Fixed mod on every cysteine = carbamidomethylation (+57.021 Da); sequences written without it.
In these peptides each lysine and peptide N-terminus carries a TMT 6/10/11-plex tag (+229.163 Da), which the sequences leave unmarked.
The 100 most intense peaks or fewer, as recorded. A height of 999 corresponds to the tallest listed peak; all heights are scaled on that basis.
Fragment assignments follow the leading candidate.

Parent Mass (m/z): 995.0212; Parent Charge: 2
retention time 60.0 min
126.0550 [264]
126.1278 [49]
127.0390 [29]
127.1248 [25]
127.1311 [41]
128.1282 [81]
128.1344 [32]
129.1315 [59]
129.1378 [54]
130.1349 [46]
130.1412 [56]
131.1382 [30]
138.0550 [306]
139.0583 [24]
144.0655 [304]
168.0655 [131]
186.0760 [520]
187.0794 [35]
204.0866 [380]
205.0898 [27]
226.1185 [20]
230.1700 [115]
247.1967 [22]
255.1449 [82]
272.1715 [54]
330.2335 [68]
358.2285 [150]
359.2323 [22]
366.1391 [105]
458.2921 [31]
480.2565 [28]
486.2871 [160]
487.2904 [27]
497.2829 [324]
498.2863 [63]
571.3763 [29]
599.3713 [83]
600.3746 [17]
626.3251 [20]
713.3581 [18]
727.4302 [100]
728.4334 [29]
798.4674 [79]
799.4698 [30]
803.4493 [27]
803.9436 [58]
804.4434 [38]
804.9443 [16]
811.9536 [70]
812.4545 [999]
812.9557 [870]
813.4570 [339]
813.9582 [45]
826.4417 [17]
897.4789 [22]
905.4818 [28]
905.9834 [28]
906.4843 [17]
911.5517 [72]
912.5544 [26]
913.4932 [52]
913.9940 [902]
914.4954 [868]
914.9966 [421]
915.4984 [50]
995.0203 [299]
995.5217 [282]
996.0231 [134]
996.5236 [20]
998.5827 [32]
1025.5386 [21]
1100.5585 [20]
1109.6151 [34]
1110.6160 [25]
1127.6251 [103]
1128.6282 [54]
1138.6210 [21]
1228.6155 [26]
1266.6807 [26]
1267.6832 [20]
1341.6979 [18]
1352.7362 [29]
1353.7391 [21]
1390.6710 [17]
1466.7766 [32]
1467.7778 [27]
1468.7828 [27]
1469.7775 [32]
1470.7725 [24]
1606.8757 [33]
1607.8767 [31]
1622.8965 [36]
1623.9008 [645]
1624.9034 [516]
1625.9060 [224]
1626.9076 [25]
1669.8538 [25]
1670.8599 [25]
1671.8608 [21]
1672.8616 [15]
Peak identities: y2 272.1715, y4 497.2829, y5 626.3251, y6 713.3581, y7 826.4417, y8 897.4789, y9 1025.5386, y10 1138.6210, y11 1266.6807, b1 358.2285, b2 486.2871, b3 599.3713, b4 727.4302, b5 798.4674, b6 911.5517, b7 998.5827, b8 1127.6251, b10 1352.7362, y2-NH3 255.1449, y4-NH3 480.2565, b8-H2O 1109.6151, a1 330.2335, a2 458.2921, a3 571.3763, oxonium HexNAc fragment 138.0550, oxonium HexNAc fragment 144.0655, oxonium HexNAc-2H2O 168.0655, oxonium HexNAc-H2O 186.0760, oxonium HexNAc 204.0866, oxonium HexHexNAc 366.1391, Y0 2+ 812.4545, Y1 2+ 913.9940, Y0 1623.9008, precursor 2+ 995.0203, internal-PQ 226.1185, whole tag 230.1700, tag reporter 126.1278, tag reporter 127.1248, tag reporter 127.1311, tag reporter 128.1282, tag reporter 128.1344, tag reporter 129.1315, tag reporter 129.1378, tag reporter 130.1349, tag reporter 130.1412, tag reporter 131.1382, oxonium HexNAc fragment isotope 139.0583, oxonium HexNAc-H2O isotope 187.0794, oxonium HexNAc isotope 205.0898, b1 isotope 359.2323, b2 isotope 487.2904, y4 isotope 498.2863, b3 isotope 600.3746, b4 isotope 728.4334, b5 isotope 799.4698, Y0 2+ isotope 812.9557, Y0 2+ 2nd isotope 813.4570, Y0 2+ 3rd isotope 813.9582, b6 isotope 912.5544, Y1 2+ isotope 914.4954, Y1 2+ 2nd isotope 914.9966, Y1 2+ 3rd isotope 915.4984, precursor 2+ isotope 995.5217, precursor 2+ 2nd isotope 996.0231, precursor 2+ 3rd isotope 996.5236, b8-H2O isotope 1110.6160, b8 isotope 1128.6282, y11 isotope 1267.6832, b10 isotope 1353.7391, Y0 isotope 1624.9034, Y0 2nd isotope 1625.9060, Y0 3rd isotope 1626.9076
Putative IDs:
* QQLQALS[+365.1322]EPQPR [90%]
Chemical formula: C81[13C]4H142N21[15N]O32
Theoretical neutral mass: 1988.0265 Da
Precursor error: +0.7 ppm
Explained intensity: 91%
Bond coverage: 9 of 11
Stretches of unproven order: P9-Q10, P11-R12

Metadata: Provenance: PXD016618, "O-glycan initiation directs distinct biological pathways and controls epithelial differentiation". The biological source of the sample is Homo sapiens. Conditions of this sample: run type: fraction series; strain: HaCaT; material: keratinocyte cell line; extract: Jacalin lectin enriched desialylated O-glycopeptides; method: TMT10plex, Orbitrap Fusion, HCD/ETD; mixed conditions: wild type, GALNT1 knockout, GALNT2 knockout, GALNT3 knockout (three clones each); fraction: high pH fraction 4. Digestion of the proteins employed trypsin.